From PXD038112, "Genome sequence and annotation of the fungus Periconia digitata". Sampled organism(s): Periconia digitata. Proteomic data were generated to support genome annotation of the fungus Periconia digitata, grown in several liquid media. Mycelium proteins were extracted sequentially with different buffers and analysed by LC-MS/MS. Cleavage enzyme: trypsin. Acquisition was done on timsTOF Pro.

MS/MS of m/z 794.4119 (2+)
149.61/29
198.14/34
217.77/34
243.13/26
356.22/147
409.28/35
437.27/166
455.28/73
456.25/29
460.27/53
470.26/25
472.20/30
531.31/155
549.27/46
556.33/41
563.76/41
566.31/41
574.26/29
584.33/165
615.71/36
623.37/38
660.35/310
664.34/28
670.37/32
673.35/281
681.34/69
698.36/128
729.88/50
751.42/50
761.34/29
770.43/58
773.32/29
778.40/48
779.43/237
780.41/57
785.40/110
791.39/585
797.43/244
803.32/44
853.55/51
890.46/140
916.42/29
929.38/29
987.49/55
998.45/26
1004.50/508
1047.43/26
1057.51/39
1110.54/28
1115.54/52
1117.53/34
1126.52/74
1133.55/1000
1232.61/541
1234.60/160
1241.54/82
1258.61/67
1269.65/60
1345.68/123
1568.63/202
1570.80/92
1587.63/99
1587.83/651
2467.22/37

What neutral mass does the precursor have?
1586.809 Da, calculated as (m/z − 1.00728) × 2.

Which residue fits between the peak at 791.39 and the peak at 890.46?
gap=99.07; residue=valine (V); residue mass=99.07

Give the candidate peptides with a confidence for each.
ELLVENVMEAEIAK [almost certain, 99%]

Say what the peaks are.
1133.55 (y10); 791.39 (y7); 1232.61 (y11); 1004.50 (y9); 660.35 (y6); 673.35 (y12++); 797.43 (b7); 779.43 (b7-H2O); 437.27 (b4-H2O); 584.33 (b5); 531.31 (y5); 356.22 (b3); 890.46 (y8); 698.36 (b6); 1345.68 (y12); 785.40 (precursor-H2O++); 455.28 (b4); 681.34 (b6-NH3); 780.41 (b7-NH3); 987.49 (y9-NH3); 460.27 (y4); 1115.54 (y10-H2O); 729.88 (y13++); 556.33 (a5); 566.31 (b5-H2O); 1057.51 (b9); 670.37 (a6); 664.34 (y12-H2O++); 1110.54 (b10-H2O)

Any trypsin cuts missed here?
None were missed.

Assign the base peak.
The peak at m/z 1133.55 is the ion y10, which here means the last 10 residues (ENVMEAEIAK), charge 1+.

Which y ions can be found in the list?
y4, y5, y6, y7, y8, y9, y10, y11, y12 and y13.